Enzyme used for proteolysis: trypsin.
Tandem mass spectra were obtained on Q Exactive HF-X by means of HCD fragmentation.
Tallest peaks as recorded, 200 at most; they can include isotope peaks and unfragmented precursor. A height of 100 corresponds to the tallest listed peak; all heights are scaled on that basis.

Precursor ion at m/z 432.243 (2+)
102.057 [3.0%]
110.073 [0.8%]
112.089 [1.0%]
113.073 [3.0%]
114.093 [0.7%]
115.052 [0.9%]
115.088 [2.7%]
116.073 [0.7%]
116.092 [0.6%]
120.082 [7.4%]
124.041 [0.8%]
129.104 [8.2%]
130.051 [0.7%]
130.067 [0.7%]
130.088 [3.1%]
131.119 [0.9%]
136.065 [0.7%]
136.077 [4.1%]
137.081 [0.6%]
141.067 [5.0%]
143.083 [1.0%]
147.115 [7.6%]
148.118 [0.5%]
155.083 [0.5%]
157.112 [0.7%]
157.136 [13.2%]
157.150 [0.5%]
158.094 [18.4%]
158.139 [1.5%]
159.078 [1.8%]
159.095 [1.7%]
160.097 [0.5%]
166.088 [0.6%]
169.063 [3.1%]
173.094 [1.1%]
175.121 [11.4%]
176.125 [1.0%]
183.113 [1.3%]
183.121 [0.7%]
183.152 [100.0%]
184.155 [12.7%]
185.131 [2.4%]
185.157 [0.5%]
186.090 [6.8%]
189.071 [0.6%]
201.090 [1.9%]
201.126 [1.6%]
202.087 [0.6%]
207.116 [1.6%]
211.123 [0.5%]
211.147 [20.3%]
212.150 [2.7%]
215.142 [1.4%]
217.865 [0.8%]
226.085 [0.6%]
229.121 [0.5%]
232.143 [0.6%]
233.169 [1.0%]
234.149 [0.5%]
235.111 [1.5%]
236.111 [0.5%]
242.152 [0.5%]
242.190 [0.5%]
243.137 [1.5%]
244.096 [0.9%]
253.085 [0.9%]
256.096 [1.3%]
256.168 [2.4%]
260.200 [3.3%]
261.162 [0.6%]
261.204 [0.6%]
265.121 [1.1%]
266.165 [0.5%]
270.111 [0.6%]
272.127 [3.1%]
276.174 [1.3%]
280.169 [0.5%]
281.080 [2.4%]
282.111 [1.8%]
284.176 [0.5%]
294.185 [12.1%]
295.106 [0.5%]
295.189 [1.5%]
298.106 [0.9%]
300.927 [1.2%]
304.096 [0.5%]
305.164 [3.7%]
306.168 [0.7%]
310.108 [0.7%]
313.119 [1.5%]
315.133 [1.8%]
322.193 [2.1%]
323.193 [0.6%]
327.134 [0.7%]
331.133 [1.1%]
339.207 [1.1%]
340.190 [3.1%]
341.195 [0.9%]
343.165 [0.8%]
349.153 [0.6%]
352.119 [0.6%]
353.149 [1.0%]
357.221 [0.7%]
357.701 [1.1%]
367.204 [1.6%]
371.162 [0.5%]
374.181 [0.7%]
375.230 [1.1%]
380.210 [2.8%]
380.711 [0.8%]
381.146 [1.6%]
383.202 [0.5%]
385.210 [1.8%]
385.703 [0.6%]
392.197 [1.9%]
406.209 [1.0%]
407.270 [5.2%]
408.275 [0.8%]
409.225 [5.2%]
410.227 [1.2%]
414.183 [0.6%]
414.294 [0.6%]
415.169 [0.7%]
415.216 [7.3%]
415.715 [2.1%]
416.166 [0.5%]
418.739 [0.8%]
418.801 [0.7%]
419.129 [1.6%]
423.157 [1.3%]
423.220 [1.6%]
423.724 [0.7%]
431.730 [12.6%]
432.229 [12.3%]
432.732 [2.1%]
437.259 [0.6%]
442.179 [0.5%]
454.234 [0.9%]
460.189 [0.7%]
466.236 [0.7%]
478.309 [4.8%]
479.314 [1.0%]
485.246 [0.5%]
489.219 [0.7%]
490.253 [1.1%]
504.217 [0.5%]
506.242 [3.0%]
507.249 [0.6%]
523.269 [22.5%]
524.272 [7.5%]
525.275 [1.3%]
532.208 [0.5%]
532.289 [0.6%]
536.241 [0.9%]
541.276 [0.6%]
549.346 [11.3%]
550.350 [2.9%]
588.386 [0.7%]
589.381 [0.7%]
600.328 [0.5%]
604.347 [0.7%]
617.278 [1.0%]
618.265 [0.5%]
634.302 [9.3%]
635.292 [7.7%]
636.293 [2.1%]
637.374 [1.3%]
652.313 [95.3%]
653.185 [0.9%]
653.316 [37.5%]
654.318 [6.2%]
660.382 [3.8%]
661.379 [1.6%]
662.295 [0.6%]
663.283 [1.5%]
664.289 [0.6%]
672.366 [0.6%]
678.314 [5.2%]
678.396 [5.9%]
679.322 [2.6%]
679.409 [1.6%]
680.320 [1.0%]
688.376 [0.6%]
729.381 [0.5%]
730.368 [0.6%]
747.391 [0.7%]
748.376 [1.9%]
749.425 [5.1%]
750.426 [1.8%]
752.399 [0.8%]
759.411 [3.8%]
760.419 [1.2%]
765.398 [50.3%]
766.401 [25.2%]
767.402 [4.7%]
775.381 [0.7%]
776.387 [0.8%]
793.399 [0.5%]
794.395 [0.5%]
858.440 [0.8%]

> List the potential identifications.
NAEAALFK
Chance of being right: 0.99
Close rivals: nothing close

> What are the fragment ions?
* 102.057 = immonium E
* 120.082 = immonium F
* 129.104 = y1-H2O
* 130.088 = y1-NH3
* 147.115 = y1
* 148.118 = y1 isotope
* 158.094 = a2
* 169.063 = b2-NH3
* 186.090 = b2
* 276.174 = y2-H2O
* 294.185 = y2
* 295.189 = y2 isotope
* 298.106 = b3-NH3
* 315.133 = b3
* 407.270 = y3
* 408.275 = y3 isotope
* 478.309 = y4
* 479.314 = y4 isotope
* 549.346 = y5
* 550.350 = y5 isotope
* 660.382 = y6-H2O
* 661.379 = y6-H2O isotope
* 678.396 = y6
* 749.425 = y7
* 750.426 = y7 isotope

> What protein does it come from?
Peptide ABC transporter substrate-binding protein (KIJ07_01285, A0ABS7V110, Leuconostoc gelidum), residues 497 to 504; the same sequence is also encoded elsewhere (other genes: 2).